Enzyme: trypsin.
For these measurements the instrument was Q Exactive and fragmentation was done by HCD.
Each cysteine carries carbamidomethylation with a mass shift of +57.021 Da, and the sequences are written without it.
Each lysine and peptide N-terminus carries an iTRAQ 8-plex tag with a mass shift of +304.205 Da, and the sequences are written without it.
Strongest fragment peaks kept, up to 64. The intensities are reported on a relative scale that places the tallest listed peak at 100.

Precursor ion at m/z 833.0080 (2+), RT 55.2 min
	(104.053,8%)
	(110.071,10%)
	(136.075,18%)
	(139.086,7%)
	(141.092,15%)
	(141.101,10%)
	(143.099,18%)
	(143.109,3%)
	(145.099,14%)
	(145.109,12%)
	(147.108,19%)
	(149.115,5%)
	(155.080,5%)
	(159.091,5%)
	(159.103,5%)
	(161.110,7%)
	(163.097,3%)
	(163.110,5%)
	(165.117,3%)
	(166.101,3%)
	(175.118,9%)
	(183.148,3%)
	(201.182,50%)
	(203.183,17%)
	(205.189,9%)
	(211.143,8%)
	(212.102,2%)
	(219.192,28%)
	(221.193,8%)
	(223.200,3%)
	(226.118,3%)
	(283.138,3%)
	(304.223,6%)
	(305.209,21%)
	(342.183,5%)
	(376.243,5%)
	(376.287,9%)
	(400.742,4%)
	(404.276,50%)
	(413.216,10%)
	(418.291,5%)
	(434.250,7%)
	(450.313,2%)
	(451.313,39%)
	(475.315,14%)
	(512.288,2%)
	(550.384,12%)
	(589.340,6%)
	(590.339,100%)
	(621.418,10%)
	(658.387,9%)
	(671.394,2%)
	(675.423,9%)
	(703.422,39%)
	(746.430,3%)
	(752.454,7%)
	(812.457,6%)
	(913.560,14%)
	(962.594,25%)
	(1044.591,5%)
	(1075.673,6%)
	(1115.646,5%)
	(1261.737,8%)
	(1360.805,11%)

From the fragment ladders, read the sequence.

The precursor has m/z 833.0080 and charge 2+, which gives a neutral mass of 1664.001 Da.

From the C-terminus, the y series, with water plus one proton (19.018) as its origin:
y1 451.313: +432.295 = K(+304.21)
y2 550.384: +99.071 = V
y3 621.418: +71.034 = A
y4 752.454: +131.036 = M
y6 962.594: +210.140 = a gap consistent with L/I + P
y7 1075.673: +113.079 = L/I
y ion 1261.737: +186.064 = a gap consistent with W, or A + D, or E + G
Gap between the last y ion and the whole peptide (MH+): 403.27 = V with the terminal +304.21

b series from the N-terminal end, starting value H+ (1.007):
b1 404.276: +403.269 = V with the terminal +304.21
b2 475.315: +71.039 = A
b3 590.339: +115.024 = D
b4 703.422: +113.083 = L/I
b6 913.560: +210.138 = a gap consistent with L/I + P
b7 1044.591: +131.031 = M
b8 1115.646: +71.055 = A
Going from the last b ion to the whole peptide (MH+ minus water): 531.35 = a gap consistent with K(+304.21) + V

Sequence with mass gaps: VADL(210.138 Da)MAVK. L is written for L/I.

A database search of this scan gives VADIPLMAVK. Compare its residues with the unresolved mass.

The gap of 210.138 is PL, calculated 210.137.
Peptide mass: 1664.016 Da (calculated).

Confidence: 90%
Marked peaks: 590.34 = b3, 404.28 = b1, 703.42 = b4, 451.31 = y1, 962.59 = y6, 305.21 = whole tag, 913.56 = b6, 475.32 = b2, 550.38 = y2, 621.42 = y3, 413.22 = int. PLMA, 376.29 = a1, 675.42 = a4, 211.14 = int. IP, 104.05 = M immonium, 1261.74 = y9, 752.45 = y4, 1075.67 = y7, 342.18 = int. PLM, 1044.59 = b7, 1115.65 = b8, 183.15 = int. IP-CO, 512.29 = int. PLMAV